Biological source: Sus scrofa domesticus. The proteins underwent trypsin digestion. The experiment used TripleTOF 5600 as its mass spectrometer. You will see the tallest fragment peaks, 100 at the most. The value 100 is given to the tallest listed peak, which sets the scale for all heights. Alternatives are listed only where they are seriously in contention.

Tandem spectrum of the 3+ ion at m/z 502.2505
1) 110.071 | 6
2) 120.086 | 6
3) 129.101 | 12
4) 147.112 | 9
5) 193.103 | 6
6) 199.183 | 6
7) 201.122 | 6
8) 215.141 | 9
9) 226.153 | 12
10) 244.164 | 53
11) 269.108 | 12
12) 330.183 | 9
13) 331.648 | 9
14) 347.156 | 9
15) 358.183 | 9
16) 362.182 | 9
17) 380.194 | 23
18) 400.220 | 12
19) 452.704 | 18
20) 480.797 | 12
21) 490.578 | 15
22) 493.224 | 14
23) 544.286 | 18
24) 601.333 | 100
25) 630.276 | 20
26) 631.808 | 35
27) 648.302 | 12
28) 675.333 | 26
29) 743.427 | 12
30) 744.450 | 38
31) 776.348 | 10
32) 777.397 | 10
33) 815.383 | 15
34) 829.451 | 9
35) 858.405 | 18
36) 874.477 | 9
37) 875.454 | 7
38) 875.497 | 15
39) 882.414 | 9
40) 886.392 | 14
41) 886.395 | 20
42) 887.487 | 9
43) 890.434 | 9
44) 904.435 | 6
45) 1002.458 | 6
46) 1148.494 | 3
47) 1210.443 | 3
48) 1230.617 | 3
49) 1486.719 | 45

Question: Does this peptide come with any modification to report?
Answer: Nope.

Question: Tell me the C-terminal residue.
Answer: It is lysine (K).

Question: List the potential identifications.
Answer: ELHMHQQPPYPK
Assignment confidence: 99%
Alternatives: none

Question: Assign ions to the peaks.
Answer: Imm-H 110.07, y1-H2O 129.10, y1 147.11, a2 215.14, y2-H2O 226.15, y2 244.16, internal-HM 269.11, b3-H2O 362.18, b3 380.19, b7++ 452.70, b4-H2O 493.22, y5 601.33, b5-H2O 630.28, y10++ 631.81, b5 648.30, b6 776.35, b7-H2O 886.40